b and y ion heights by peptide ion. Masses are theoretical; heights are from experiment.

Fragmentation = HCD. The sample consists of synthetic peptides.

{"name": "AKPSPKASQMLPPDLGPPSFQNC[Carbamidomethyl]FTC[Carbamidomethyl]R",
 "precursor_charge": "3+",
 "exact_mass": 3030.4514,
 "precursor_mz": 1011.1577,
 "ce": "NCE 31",
 "peaks": [[175.119, 104, "y1"], [200.139, 155, "b2"], [335.150, 54, "y2"], [436.197, 69, "y3"], [481.277, 42, "b5"], [570.316, 28, "b11(2+)"], [583.266, 53, "y4"], [658.779, 102, "y10(2+)"], [707.306, 837, "y11(2+)"], [735.816, 70, "y12(2+)"], [743.296, 46, "y5"], [781.424, 37, "b15(2+)"], [809.935, 63, "b16(2+)"], [857.339, 99, "y6"], [895.500, 46, "b9"], [898.398, 82, "y15(2+)"], [946.925, 999, "y16(2+)"], [985.398, 79, "y7"], [1026.540, 128, "b10"], [1132.466, 85, "y8"], [1139.624, 679, "b11"], [1219.498, 78, "y9"], [1316.551, 248, "y10"], [1413.604, 286, "y11"], [1470.625, 255, "y12"], [1561.841, 44, "b15"], [1583.709, 63, "y13"], [1618.862, 95, "b16"], [1795.789, 81, "y15"], [1892.842, 40, "y16"]]}

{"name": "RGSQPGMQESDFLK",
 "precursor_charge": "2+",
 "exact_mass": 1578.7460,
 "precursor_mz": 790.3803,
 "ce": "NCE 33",
 "peaks": [[147.113, 413, "y1"], [260.197, 274, "y2"], [301.162, 37, "b3"], [357.671, 42, "b7(2+)"], [407.265, 247, "y3"], [421.701, 35, "b8(2+)"], [429.220, 496, "b4"], [486.222, 97, "b9(2+)"], [529.738, 27, "b10(2+)"], [583.295, 89, "b6"], [587.251, 66, "b11(2+)"], [609.324, 121, "y5"], [660.786, 37, "b12(2+)"], [714.335, 235, "b7"], [717.328, 70, "b13(2+)"], [738.367, 45, "y6"], [842.394, 179, "b8"], [866.425, 35, "y7"], [971.436, 168, "b9"], [1054.487, 36, "y9"], [1151.540, 92, "y10"], [1173.495, 999, "b11"], [1320.564, 378, "b12"], [1433.648, 217, "b13"]]}

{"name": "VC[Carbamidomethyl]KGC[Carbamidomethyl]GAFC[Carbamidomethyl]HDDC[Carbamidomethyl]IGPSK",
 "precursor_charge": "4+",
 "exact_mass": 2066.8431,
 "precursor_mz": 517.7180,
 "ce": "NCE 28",
 "peaks": [[147.113, 38, "y1"], [194.613, 5, "y4(2+)"], [234.145, 6, "y2"], [260.106, 20, "b2"], [303.130, 7, "b5(2+)"], [331.198, 42, "y3"], [367.160, 10, "b7(2+)"], [388.219, 92, "y4"], [393.161, 13, "b10(3+)"], [431.504, 34, "b11(3+)"], [445.853, 7, "y11(3+)"], [469.846, 17, "b12(3+)"], [501.303, 16, "y5"], [514.727, 35, "y9(2+)"], [523.190, 9, "b13(3+)"], [594.742, 38, "y10(2+)"], [603.589, 117, "y16(3+)"], [656.932, 999, "y17(3+)"], [661.334, 24, "y6"], [668.276, 63, "y11(2+)"], [703.795, 18, "y12(2+)"], [704.266, 23, "b12(2+)"], [732.306, 46, "y13(2+)"], [733.312, 15, "b7"], [776.361, 24, "y7"], [784.281, 56, "b13(2+)"], [812.321, 16, "y14(2+)"], [840.823, 97, "b14(2+)"], [840.832, 97, "y15(2+)"], [869.334, 10, "b15(2+)"], [891.388, 39, "y8"], [1028.447, 12, "y9"]]}

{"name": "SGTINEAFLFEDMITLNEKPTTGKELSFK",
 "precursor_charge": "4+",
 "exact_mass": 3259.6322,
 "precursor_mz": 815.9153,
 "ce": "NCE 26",
 "peaks": [[145.061, 32, "b2"], [147.113, 56, "y1"], [246.108, 460, "b3"], [294.181, 40, "y2"], [359.193, 89, "b4"], [473.235, 47, "b5"], [494.297, 30, "y4"], [531.294, 29, "y14(3+)"], [554.306, 89, "y10(2+)"], [564.977, 88, "y15(3+)"], [602.278, 112, "b6"], [602.672, 85, "y16(3+)"], [618.353, 80, "y11(2+)"], [623.340, 32, "y5"], [646.352, 46, "y17(3+)"], [673.315, 81, "b7"], [682.875, 63, "y12(2+)"], [684.694, 37, "y18(3+)"], [727.708, 95, "y19(3+)"], [739.896, 331, "y13(2+)"], [776.731, 219, "y20(3+)"], [796.438, 347, "y14(2+)"], [808.456, 76, "y7"], [814.426, 280, "y21(3+)"], [820.384, 186, "b8"], [846.962, 999, "y15(2+)"], [863.449, 236, "y22(3+)"], [887.128, 144, "y23(3+)"], [903.504, 530, "y16(2+)"], [930.142, 59, "y24(3+)"], [933.468, 234, "b9"], [968.156, 75, "y25(3+)"], [969.024, 256, "y17(2+)"], [1010.552, 47, "y9"], [1026.538, 586, "y18(2+)"], [1039.534, 43, "y27(3+)"], [1080.536, 93, "b10"], [1091.059, 539, "y19(2+)"], [1107.604, 287, "y10"], [1164.593, 810, "y20(2+)"], [1221.135, 352, "y21(2+)"], [1235.699, 31, "y11"], [1294.669, 164, "y22(2+)"], [1324.606, 80, "b12"], [1330.188, 101, "y23(2+)"], [1478.785, 37, "y13"]]}

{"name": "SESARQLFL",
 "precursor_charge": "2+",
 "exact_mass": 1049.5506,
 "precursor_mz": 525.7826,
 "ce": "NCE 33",
 "peaks": [[132.102, 339, "y1"], [217.082, 415, "b2"], [279.170, 295, "y2"], [304.114, 36, "b3"], [330.159, 116, "b6(2+)"], [386.701, 38, "b7(2+)"], [531.252, 117, "b5"], [659.311, 470, "b6"], [676.414, 100, "y5"], [747.451, 95, "y6"], [772.395, 948, "b7"], [834.483, 999, "y7"], [919.463, 337, "b8"]]}